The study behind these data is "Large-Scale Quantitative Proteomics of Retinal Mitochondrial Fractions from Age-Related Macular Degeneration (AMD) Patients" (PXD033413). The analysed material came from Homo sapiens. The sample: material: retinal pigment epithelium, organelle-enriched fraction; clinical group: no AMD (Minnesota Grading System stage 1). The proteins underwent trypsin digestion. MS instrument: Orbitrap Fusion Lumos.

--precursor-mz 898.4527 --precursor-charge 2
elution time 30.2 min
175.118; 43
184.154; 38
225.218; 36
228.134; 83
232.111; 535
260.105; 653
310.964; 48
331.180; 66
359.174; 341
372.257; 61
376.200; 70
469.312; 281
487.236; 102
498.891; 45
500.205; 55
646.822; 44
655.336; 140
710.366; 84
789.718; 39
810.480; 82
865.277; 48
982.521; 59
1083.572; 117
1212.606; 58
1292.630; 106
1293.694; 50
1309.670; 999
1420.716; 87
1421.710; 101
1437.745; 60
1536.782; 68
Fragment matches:
  372.26 y3 +PKK
  469.31 y4 +P
  810.48 y7 +LNN
  982.52 y9 +GD
  1083.57 y10 +T
  1212.61 y11 +E
  1309.67 y12 +P
  655.34 y12^2+
  1437.75 y13 +Q
  1536.78 y14 +V
  260.11 b2 +C(+57.02)V
  359.17 b3 +V
  487.24 b4 +Q
  1292.63 y12-NH3
  646.82 y12-NH3^2+
  1420.72 y13-NH3
  710.37 y13-H2O^2+
  232.11 a2
  331.18 a3
  228.13 internal VQ
  1421.71 y13-NH3 isotope
Proposed peptides:
1. C(+57.02)VVQPETGDLNNPPKK: almost certain, 99%
Modifications: carbamidomethylation on C1
Formula: C76H126N22O26S
Precursor error: -1.4 ppm
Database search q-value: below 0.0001
Taxon: Homo sapiens
Neutral mass: 1794.891 Da
Stretches of unproven order: C1-V2, G8-D9, L10-N12, P14-K16